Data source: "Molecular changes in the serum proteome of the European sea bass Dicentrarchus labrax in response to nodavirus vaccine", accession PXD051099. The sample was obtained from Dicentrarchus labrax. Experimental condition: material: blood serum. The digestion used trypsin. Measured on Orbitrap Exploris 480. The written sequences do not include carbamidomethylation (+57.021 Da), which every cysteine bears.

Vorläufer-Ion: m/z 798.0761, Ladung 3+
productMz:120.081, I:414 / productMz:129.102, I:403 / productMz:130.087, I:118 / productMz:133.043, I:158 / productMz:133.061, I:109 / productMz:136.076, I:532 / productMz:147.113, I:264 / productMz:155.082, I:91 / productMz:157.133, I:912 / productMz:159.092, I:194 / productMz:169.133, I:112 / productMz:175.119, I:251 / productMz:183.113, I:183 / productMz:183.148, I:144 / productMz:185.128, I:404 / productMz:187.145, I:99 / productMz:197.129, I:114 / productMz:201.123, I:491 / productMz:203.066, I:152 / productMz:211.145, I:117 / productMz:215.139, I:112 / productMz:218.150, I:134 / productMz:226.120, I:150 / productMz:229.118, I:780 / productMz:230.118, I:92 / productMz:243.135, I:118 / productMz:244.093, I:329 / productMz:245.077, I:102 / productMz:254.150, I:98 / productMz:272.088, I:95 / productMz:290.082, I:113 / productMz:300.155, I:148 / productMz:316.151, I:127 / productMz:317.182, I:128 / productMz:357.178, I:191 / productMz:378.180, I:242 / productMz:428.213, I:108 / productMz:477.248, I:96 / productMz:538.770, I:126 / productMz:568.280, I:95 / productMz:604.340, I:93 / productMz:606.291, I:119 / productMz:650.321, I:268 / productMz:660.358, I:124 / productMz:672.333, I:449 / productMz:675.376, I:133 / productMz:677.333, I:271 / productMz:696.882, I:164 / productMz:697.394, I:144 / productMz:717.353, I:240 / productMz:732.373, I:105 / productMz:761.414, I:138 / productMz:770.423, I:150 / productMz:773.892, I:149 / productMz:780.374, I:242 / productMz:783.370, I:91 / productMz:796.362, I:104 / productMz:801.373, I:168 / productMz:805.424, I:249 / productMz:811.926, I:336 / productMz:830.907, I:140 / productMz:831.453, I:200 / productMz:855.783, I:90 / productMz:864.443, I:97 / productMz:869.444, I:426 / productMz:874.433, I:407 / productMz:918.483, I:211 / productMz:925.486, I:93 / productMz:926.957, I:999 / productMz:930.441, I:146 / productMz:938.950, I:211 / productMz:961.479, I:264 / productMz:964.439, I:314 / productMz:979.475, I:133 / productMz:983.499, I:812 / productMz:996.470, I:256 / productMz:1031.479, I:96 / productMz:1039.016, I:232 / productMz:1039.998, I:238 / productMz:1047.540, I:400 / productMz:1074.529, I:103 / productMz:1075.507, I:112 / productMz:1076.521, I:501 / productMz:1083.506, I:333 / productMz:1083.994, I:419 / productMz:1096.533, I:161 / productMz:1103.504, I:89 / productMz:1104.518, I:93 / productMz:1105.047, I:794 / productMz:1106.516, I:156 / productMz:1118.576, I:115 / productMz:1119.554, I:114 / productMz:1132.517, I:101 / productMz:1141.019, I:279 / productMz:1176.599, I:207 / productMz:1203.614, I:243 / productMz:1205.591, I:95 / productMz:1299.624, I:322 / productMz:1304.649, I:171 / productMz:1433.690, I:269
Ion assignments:
Imm-F: 120.081
y1-H2O: 129.102
y1-NH3: 130.087
y1: 147.113
y5-H2O²⁺: 243.135
y10²⁺: 538.770
b6: 732.373
y8: 864.443
b8: 961.479
y9: 979.475
y10: 1076.521
b10: 1203.614
Sequence: NRNVFTTQIEIPDFDVEAGVK
P(correct): 0.90
Mods: none
Molecular formula: C106H166N28O35
Matched intensity: 12%
Backbone bonds with an ion: 7 of 20
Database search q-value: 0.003
Protein: Vitellogenin domain-containing protein (pum2, A0A8C4GTF6)
Residues: 1006-1026
Species: Dicentrarchus labrax
Measured neutral mass: 2391.206 Da
Residues the ladder does not order: N1-T6, T7-Q8, I9-E10, F14-V20
Likely co-fragmented peptide: IDSSDESNIEQEEIKAEVCAK (3+, m/z 798.70): y2 218.150, b2 229.118, b3 316.151, y3 378.180, y4 477.248, y5 606.291, y7 805.424, y10 1176.599, y11 1304.649, y12 1433.690